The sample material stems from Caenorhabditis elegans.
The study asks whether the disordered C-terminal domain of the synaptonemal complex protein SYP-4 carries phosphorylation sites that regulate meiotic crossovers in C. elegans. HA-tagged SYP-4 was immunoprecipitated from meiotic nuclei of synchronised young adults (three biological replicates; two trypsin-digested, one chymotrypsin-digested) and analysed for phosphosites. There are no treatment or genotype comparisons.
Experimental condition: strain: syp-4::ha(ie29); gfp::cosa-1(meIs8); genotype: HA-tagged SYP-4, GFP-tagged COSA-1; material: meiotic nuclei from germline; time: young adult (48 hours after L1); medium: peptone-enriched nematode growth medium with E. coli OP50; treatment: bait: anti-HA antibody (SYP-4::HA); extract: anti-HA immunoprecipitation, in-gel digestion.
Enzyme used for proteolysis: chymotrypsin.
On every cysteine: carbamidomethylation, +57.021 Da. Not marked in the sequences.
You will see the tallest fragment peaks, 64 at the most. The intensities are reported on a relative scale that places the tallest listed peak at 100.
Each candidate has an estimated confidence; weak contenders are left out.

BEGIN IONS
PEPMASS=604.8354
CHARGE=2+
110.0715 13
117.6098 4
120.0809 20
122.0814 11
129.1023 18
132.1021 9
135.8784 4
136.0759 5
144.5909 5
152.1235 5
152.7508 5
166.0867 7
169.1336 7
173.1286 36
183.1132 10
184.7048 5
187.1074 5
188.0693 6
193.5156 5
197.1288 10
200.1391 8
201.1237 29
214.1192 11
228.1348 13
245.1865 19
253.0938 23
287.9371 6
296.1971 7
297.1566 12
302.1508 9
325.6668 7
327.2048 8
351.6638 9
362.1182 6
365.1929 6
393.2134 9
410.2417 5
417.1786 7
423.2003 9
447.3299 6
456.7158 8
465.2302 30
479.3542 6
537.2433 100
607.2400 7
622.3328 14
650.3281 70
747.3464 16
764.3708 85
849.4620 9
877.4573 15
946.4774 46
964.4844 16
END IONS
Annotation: 110.0715 = immonium H, 132.1021 = y_1, 173.1286 = int. IS-CO, 183.1132 = int. IS-H2O, 200.1391 = int. NL-CO, 201.1237 = int. IS, 228.1348 = int. NL, 245.1865 = y_2, 253.0938 = b_2, 325.6668 = b_6++, 423.2003 = b_4, 537.2433 = b_5, 622.3328 = a_6, 650.3281 = b_6, 747.3464 = b_7-NH3, 764.3708 = b_7, 849.4620 = a_8, 877.4573 = b_8, 946.4774 = b_9-H2O, 964.4844 = b_9
Putative IDs:
- HDLGNLNISLL (confident)
Chemical formula: C53H89N15O17
Precursor error: +0.1 ppm
Explained intensity: 67%
Protein match: BPL/LPL catalytic domain-containing protein (lipt-1, O45303)
Position in protein: 88-98
Taxon: Caenorhabditis elegans
Order not fixed by the main ion series: H1-D2, L3-G4